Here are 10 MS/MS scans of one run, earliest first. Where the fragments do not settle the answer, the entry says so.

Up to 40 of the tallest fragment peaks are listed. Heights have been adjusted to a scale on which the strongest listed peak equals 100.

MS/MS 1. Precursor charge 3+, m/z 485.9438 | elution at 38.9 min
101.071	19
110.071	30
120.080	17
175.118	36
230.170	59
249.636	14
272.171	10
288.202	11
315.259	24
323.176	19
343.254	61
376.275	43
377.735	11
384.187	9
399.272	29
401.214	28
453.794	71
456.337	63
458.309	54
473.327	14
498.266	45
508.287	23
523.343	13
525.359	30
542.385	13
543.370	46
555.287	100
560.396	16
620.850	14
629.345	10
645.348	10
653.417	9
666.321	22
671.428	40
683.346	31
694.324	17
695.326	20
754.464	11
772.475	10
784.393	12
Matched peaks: y(5) (555.287); b(2) (456.337); b(1) (343.254); cleaved tag (230.170); b(3) (543.370); y(4) (498.266); b(4) (671.428); y(1) (175.118); y(6) (683.346); b(3)-H2O (525.359); y(3) (401.214); a(1) (315.259); y(6)-NH3 (666.321); Imm-Q (101.071); y(4)^2 (249.636); y(7) (784.393); b(5)-H2O (754.464); b(5) (772.475); y(3)-NH3 (384.187); b(4)-H2O (653.417)
Best candidate: [TMT6plex]-ILSQTQGPPER isolated at M+1
Reliability: 99%

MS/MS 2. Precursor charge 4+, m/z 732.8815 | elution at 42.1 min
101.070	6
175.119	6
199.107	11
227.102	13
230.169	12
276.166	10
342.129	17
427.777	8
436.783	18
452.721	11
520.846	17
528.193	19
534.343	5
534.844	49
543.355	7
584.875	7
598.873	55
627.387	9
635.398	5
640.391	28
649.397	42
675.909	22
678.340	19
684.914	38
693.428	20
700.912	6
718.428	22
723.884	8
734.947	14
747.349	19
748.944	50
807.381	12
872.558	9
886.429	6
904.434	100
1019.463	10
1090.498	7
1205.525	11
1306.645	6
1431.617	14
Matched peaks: y(8) (904.434); b(7)^2 (598.873); b(10)^2 (748.944); b(6)^2 (534.844); b(8)^2 (649.397); b(9)^2 (684.914); b(8)-H2O^2 (640.391); b(9)-H2O^2 (675.909); y(6) (678.340); internal-PEDAD (528.193); b(4)^2 (436.783); internal-PED (342.129); y(13) (1431.617); internal-PE (227.102); cleaved tag (230.169); y(7) (807.381); internal-TP (199.107); y(8)^2 (452.721); y(11) (1205.525); y(2) (276.166); y(9) (1019.463); b(4) (872.558); b(4)-H2O^2 (427.777); y(10) (1090.498); Imm-Q (101.070); y(1) (175.119); y(8)-H2O (886.429)
Best candidate: [TMT6plex]-K[TMT6plex]TPSPVQTAQPEDADPESSVETR isolated at M+1
Reliability: 99%

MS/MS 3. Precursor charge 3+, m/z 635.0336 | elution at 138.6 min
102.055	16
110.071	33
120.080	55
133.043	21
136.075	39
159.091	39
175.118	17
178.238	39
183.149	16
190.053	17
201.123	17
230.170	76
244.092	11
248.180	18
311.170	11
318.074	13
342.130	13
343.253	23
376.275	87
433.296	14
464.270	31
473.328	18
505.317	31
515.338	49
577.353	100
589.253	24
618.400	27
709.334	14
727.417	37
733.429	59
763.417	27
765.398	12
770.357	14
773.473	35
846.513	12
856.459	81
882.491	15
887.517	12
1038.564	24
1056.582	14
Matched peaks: y(1) (376.275); b(6) (856.459); cleaved tag (230.170); y(4) (733.429); b(3) (515.338); b(5) (727.417); y(2) (505.317); y(3) (618.400); b(8)-H2O (1038.564); Imm-E (102.055); b(8) (1056.582); internal-PDE (342.130); y(5) (846.513)
Best candidate: [TMT6plex]-VSVPDEISIDLEK[TMT6plex] isolated at M+1
Reliability: 99%

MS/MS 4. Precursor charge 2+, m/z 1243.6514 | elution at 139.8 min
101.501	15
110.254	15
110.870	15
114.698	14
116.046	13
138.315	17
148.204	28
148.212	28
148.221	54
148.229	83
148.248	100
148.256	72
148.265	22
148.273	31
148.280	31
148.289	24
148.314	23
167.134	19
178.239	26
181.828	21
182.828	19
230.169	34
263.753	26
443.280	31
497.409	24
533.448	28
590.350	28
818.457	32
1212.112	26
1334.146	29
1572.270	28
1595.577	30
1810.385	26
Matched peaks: cleaved tag (230.169); b(5) (818.457); b(2) (443.280); b(3) (590.350)
Best candidate: [TMT6plex]-NVFIN[Deamidated]GIMYSPVSNTNEK[TMT6plex]
Reliability: 30%

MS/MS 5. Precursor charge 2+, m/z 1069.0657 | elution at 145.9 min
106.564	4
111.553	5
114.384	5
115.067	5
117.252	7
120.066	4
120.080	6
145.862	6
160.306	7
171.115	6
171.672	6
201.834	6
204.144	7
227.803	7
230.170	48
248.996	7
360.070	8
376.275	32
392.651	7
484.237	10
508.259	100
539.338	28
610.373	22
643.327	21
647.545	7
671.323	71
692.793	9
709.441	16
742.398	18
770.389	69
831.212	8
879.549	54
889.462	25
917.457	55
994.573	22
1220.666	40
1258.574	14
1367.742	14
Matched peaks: b(2) (508.259); b(3) (671.323); b(4) (770.389); b(5) (917.457); y(6) (879.549); cleaved tag (230.170); y(9) (1220.666); y(1) (376.275); y(2) (539.338); a(5) (889.462); y(3) (610.373); y(7) (994.573); a(3) (643.327); a(4) (742.398); y(4) (709.441); y(10) (1367.742); b(8) (1258.574); Imm-F (120.080)
Best candidate: [TMT6plex]-YDYVFPEN[Deamidated]GLVAYK[TMT6plex]
Reliability: 99%

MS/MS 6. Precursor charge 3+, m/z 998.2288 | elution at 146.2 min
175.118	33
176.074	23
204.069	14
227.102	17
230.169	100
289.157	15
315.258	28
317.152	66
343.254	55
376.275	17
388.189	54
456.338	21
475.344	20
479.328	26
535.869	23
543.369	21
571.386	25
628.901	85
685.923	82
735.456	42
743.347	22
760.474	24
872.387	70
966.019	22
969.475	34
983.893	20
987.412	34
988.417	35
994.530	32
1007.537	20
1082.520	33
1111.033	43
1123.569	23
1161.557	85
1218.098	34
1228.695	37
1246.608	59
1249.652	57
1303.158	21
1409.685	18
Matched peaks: cleaved tag (230.169); b(8)^2 (628.901); b(9)^2 (685.923); y(11) (1249.652); b(10)^2 (735.456); y(1) (175.118); y(8) (994.530); b(5)^2 (479.328); b(7)^2 (571.386); b(6)^2 (535.869); y(12) (1409.685)
Best candidate: [TMT6plex]-K[TMT6plex]GTVLLADNVIC[Carbamidomethyl]PGTPEFLAYVR isolated at M+1
Reliability: 90%

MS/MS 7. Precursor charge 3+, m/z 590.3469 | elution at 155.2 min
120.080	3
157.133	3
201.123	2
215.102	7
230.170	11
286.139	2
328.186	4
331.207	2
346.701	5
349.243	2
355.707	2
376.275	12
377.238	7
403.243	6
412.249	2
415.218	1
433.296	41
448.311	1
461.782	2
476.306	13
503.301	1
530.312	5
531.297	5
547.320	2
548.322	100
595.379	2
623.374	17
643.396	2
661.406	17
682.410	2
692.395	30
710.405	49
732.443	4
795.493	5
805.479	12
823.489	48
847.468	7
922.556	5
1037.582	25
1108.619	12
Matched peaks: y(3) (548.322); b(4) (710.405); b(5) (823.489); y(2) (433.296); b(4)-H2O (692.395); b(7) (1037.582); b(3) (623.374); y(4) (661.406); b(2) (476.306); y(1) (376.275); b(5)-H2O (805.479); b(8) (1108.619); cleaved tag (230.170); b(1) (377.238); internal-VD (215.102); y(6) (847.468); a(5) (795.493); y(3)-NH3 (531.297); b(6) (922.556); y(8)^2 (530.312); internal-LVD (328.186); y(5) (732.443); Imm-F (120.080); a(4) (682.410); y(4)-H2O (643.396); a(1) (349.243); internal-VDA (286.139); y(4)^2 (331.207); a(3) (595.379); internal-SL (201.123); internal-SLVD (415.218); a(2) (448.311)
Best candidate: [TMT6plex]-FVFSLVDAIN[Deamidated]GK[TMT6plex]
Reliability: 99%

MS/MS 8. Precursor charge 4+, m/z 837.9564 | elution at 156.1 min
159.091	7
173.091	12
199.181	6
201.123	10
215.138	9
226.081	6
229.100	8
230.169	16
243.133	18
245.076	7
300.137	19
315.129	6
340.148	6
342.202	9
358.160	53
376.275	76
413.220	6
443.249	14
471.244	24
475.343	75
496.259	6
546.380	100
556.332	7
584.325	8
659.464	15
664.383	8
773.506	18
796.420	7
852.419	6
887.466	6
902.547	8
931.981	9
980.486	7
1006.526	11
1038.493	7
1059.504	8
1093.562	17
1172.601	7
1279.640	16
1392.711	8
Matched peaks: y(3) (546.380); y(1) (376.275); y(2) (475.343); b(3) (358.160); b(4) (471.244); internal-PMA (300.137); y(5) (773.506); b(2) (243.133); cleaved tag (230.169); b(23)-H2O^2 (1279.640); y(4) (659.464); a(4) (443.249); internal-TA (173.091); internal-DIL (342.202); b(16)^2 (931.981); a(2) (215.138); internal-PM (229.100); y(6) (902.547); b(5) (584.325); Imm-W (159.091); internal-ED (245.076); a(5) (556.332); internal-LPMA (413.220); b(3)-H2O (340.148); internal-AEN (315.129)
Best candidate: LEDILWSGLTDQHIQLPMAITAENLAVK[TMT6plex]
Reliability: 90%

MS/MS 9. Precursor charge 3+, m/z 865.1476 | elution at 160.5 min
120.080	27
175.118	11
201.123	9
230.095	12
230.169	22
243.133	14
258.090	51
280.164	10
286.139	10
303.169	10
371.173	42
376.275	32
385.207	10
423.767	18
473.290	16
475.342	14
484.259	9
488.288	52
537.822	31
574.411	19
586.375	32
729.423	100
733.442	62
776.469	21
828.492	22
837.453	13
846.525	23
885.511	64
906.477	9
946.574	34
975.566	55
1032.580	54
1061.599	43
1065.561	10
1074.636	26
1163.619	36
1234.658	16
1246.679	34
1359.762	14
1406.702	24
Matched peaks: y(7) (729.423); y(9) (885.511); b(4) (733.442); b(6) (975.566); y(10) (1032.580); b(6)^2 (488.288); y(11) (1163.619); b(3) (586.375); b(7)^2 (537.822); Imm-F (120.080); b(7) (1074.636); y(14) (1406.702); b(5) (846.525); y(8) (828.492); cleaved tag (230.169); b(5)^2 (423.767); y(12) (1234.658); b(2) (473.290); b(10) (1359.762); internal-LE (243.133); y(1) (175.118); internal-VLGD (385.207); internal-LGD (286.139); internal-VT (201.123)
Best candidate: K[TMT6plex]DLFLEVLGDAMFGVPSVTVAR
Reliability: 90%
Other contenders: [TMT6plex]-KDLFLEVLGDAMFGVPSVTVAR 5%
These differ only in where the modification sits.

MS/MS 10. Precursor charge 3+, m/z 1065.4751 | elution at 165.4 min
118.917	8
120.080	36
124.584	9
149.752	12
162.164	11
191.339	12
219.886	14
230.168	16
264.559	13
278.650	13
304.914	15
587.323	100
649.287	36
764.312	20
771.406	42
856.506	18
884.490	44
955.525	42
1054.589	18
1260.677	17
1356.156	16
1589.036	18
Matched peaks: b(3) (587.323); b(6) (884.490); b(5) (771.406); b(7) (955.525); y(4) (649.287); Imm-F (120.080); y(5) (764.312); b(8) (1054.589); cleaved tag (230.168)
Best candidate: [TMT6plex]-ELDPSIAVGFFC[Carbamidomethyl]QTEEDFDDWC[Carbamidomethyl]QR isolated at M+1
Reliability: 90%

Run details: Organism: Felis catus. The proteins underwent trypsin digestion. Analysis was carried out on Orbitrap Fusion Lumos.